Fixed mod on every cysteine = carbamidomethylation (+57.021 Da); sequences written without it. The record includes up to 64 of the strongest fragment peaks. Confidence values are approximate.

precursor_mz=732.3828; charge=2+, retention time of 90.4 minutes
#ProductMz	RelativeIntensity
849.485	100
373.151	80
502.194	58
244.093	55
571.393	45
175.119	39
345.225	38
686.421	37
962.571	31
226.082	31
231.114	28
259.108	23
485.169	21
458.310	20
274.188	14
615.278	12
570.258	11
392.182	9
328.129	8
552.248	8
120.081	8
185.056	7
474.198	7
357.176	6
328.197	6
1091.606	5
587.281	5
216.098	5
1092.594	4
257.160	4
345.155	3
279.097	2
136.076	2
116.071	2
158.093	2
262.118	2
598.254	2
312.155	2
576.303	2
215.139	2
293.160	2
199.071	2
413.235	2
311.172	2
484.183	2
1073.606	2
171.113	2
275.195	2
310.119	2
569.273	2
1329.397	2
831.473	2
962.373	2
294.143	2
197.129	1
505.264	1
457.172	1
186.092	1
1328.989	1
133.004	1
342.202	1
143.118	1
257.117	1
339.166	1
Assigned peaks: 175.119 is y1 +R; 274.188 is y2 +V; 345.225 is y3 +A; 458.310 is y4 +L; 571.393 is y5 +L; 686.421 is y6 +D; 849.485 is y7 +Y; 962.571 is y8 +I; 1091.606 is y9 +E; 259.108 is b2 +(pyro)-QF; 373.151 is b3 +N; 502.194 is b4 +E; 615.278 is b5 +I; 158.093 is y1-NH3; 257.160 is y2-NH3; 328.197 is y3-NH3; 831.473 is y7-H2O; 1073.606 is y9-H2O; 484.183 is b4-H2O; 485.169 is b4-NH3; 598.254 is b5-NH3; 231.114 is a2; 345.155 is a3; 474.198 is a4; 587.281 is a5; 143.118 is int. AV-CO; 171.113 is int. AV; 216.098 is int. NE-CO; 226.082 is int. NE-H2O; 244.093 is int. NE; 262.118 is int. FN; 279.097 is int. YD; 339.166 is int. NEI-H2O; 342.202 is int. DLL; 357.176 is int. NEI; 392.182 is int. IYD; 505.264 is int. IYDL; 120.081 is immonium F; 136.076 is immonium Y
Proposed sequence: (pyro)-QFNEIYDLLAVR, probability 99%
Modified residues: cyclisation to pyroglutamate on the N-terminus | Molecular formula: C68H102N16O20 | Error: +3.7 ppm | Intensity explained: 91% | Cleavages seen: 10 of 11 | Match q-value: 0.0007 | From protein: GTP pyrophosphokinase (relA, O54408) | Position in protein: 258-269 | Organism: Bacillus subtilis | Order not fixed by the main ion series: Q1-F2

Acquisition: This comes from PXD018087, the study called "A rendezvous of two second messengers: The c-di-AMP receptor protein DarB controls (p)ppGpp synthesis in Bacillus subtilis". The sample material stems from Bacillus subtilis subsp. subtilis str. 168. The sample: strain: 168; material: affinity pull-down eluate; extract: SDS-PAGE gel band, in-gel trypsin digest. Proteins were proteolysed with trypsin. The data were collected using HCD fragmentation.